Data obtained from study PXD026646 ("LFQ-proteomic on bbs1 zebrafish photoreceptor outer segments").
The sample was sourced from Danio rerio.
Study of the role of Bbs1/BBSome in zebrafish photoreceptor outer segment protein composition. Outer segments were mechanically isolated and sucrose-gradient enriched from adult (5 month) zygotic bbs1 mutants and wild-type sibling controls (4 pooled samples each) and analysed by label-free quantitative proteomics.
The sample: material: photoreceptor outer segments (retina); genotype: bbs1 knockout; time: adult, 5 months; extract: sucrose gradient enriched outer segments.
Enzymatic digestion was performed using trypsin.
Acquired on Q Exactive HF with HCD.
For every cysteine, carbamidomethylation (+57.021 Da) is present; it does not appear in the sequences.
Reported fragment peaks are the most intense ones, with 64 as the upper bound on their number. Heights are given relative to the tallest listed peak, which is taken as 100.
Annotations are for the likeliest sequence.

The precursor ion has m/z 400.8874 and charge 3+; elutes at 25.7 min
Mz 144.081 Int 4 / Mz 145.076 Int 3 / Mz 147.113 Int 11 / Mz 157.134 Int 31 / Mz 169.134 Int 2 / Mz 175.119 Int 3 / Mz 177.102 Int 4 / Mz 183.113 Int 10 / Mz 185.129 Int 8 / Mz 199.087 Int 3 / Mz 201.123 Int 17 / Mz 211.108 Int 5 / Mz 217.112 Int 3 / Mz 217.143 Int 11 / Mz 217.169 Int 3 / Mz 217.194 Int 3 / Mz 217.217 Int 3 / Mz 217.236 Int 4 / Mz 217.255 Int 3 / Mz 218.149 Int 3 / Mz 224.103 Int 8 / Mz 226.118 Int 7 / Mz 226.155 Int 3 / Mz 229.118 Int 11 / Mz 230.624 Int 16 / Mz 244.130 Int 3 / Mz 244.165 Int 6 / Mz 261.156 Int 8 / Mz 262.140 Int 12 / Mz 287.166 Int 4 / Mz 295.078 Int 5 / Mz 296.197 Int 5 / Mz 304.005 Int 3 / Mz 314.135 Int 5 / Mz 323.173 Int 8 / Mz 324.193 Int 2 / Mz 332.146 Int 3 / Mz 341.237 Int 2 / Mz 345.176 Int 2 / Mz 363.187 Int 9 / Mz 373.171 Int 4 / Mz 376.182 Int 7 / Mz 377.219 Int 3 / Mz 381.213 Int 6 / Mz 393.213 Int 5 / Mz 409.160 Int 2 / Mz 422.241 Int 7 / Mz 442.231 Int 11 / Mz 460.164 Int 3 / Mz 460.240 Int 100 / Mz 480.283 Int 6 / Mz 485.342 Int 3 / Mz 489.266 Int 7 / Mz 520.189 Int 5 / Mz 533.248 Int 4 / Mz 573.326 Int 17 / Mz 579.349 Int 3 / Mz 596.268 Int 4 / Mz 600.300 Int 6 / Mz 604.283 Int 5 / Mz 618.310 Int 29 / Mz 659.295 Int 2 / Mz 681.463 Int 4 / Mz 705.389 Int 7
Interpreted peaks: 147.113 y1 +K | 244.165 y2 +P | 485.342 y4 +LK | 681.463 y6 +PV | 341.237 y6^2 | 295.078 b2 +M[Oxidation]M[Oxidation] | 520.189 b4 +PQ | 226.155 y2-18
Match: M[Oxidation]M[Oxidation]PQPVLKPK
Conf.: 90%
Not ruled out: -
Mods: oxidation on M1 and oxidation on M2
Molecular formula: C53H93N13O14S2
Theoretical neutral mass: 1199.6406 Da
Precursor error: -0.2 ppm
Explained intensity: 8%
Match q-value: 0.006
Species: Danio rerio
Neutral mass: 1199.640 Da
Order not shown by the fragments: P3-Q4, P5-V6, L7-K8